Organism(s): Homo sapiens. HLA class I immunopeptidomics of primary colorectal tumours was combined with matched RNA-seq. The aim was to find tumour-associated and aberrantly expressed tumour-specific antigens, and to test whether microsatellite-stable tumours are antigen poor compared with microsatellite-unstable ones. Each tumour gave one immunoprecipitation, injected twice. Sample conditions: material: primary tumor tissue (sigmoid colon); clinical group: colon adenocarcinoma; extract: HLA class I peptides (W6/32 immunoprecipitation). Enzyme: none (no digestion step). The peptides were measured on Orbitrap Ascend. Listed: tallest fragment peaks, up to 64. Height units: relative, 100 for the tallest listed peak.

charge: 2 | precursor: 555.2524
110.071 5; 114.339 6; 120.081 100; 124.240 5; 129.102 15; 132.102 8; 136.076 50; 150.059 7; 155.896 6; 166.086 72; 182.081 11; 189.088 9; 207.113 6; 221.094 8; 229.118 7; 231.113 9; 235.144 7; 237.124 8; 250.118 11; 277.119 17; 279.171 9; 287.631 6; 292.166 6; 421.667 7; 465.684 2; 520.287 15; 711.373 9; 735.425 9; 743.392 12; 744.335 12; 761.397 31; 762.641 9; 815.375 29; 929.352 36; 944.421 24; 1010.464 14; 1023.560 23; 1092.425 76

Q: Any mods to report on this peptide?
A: No.

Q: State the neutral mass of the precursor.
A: Subtract 1.00728 from the m/z and multiply the result by 2: 1108.490 Da.

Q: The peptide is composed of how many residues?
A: 9 residues in total.

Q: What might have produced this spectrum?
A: KYFSSMAEF (99%)

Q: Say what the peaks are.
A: 120.081: immonium F, 136.076: immonium Y, 166.086: y1, 277.119: y2-H2O, 292.166: b2, 744.335: b6, 815.375: b7, 944.421: b8

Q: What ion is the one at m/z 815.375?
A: Assignment for m/z 815.375: b7, i.e. the first 7 residues (KYFSSMA), charge 1+.